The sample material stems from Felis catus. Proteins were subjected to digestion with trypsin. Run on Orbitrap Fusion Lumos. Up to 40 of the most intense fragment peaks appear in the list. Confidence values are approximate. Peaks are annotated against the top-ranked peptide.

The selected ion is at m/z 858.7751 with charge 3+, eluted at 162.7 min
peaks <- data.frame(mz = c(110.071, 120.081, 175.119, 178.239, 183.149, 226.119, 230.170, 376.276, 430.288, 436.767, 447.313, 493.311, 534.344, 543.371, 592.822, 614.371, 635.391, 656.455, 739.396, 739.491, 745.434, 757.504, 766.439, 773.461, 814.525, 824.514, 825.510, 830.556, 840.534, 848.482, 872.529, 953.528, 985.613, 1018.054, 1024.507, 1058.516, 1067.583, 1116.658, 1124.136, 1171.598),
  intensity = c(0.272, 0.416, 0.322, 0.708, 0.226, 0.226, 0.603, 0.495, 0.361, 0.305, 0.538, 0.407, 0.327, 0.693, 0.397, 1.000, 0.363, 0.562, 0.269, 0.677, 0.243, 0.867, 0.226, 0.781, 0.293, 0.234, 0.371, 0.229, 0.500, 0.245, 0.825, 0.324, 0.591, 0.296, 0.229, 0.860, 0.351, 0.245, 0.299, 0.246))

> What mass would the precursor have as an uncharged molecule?
Take the m/z, subtract 1.00728, multiply what remains by 3, and you get 2573.303 Da.

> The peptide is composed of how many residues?
Its length is 19 residues.

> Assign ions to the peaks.
y1 +K[TMT6plex] 376.276, y2 +A 447.313, y3 +S 534.344, y4 +T 635.391, y5 +M 766.439, y7 +EE 1024.507, b2 +[TMT6plex]-SL 430.288, b5 +TIE 773.461, b6 +V 872.529, b7 +L 985.613, b8 +M 1116.658, cleaved tag 230.170

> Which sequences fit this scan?
[TMT6plex]-SLTIEVLMSSMEEEMTSAK[TMT6plex]
Conf.: 98%

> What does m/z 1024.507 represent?
m/z 1024.507: y7, the last 7 residues (EEMTSAK), charge 1+.

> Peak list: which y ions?
y1, y2, y3, y4, y5 and y7.

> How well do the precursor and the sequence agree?
With a calculated m/z of 858.7754, the error comes to -0.4 ppm.

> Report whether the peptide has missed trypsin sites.
None present.